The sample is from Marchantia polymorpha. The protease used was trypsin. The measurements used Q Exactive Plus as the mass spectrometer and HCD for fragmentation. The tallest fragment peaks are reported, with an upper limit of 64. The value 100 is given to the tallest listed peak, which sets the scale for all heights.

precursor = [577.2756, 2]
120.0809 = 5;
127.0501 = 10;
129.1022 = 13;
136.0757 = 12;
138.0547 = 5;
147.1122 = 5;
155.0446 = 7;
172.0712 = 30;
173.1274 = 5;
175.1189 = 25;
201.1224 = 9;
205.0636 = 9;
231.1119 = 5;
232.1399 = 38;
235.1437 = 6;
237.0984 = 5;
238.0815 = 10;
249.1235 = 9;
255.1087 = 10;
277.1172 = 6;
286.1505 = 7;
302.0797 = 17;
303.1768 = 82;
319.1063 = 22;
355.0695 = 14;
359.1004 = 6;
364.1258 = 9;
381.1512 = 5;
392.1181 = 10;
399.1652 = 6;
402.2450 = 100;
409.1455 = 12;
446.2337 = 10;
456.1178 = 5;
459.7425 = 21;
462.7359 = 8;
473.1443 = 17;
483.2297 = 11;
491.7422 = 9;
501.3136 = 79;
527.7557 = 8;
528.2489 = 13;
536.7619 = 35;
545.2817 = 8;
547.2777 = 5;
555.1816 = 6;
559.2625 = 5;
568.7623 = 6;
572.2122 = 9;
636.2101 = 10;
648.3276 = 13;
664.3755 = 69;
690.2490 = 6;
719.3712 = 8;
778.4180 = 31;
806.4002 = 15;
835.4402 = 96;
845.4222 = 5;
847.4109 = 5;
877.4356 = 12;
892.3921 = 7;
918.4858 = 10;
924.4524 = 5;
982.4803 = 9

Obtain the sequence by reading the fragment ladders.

Precursor m/z 577.2756 at 2+ works out to 1152.537 Da neutral mass.

Starting from water plus a proton (19.018), the y series reads from the C-terminus:
y1 175.1189: +156.1011 = R
y2 232.1399: +57.0210 = G
y3 303.1768: +71.0369 = A
y4 402.2450: +99.0682 = V
y5 501.3136: +99.0686 = V
y6 664.3755: +163.0619 = Y
y7 778.4180: +114.0425 = N
y8 835.4402: +57.0222 = G
y9 982.4803: +147.0401 = M(+15.99)
Beyond the last y ion, up to the whole peptide (MH+): 171.06 = maybe G + N; order not shown

From a start of one proton (1.007), the b ions read from the N-terminal end:
b2 172.0712: +171.0639 = maybe G + N; order not shown
b3 319.1063: +147.0351 = M(+15.99)

The steps fix {171.0639}M(ox)GNYVVAGR, where a mass stands for residues that they leave open.

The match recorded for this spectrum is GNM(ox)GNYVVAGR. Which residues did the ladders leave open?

The gap of 171.0639 is GN, calculated 171.064.
Calculated mass 1152.535 Da; observed 1152.537 Da.

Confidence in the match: secure, 99%
Peak labels: 402.2450 y4; 835.4402 y8; 303.1768 y3; 501.3136 y5; 664.3755 y6; 232.1399 y2; 778.4180 y7; 172.0712 b2; 175.1189 y1; 319.1063 b3; 459.7425 y9-CH4SO^2; 473.1443 b5-NH3; 302.0797 b3-NH3; 136.0757 imm Y; 483.2297 y9-NH3^2; 255.1087 b3-CH4SO; 636.2101 b6-NH3; 205.0636 M(ox)G internal; 491.7422 y9^2; 982.4803 y9; 155.0446 b2-NH3; 286.1505 y3-NH3; 359.1004 b4-NH3; 568.7623 parent-NH3^2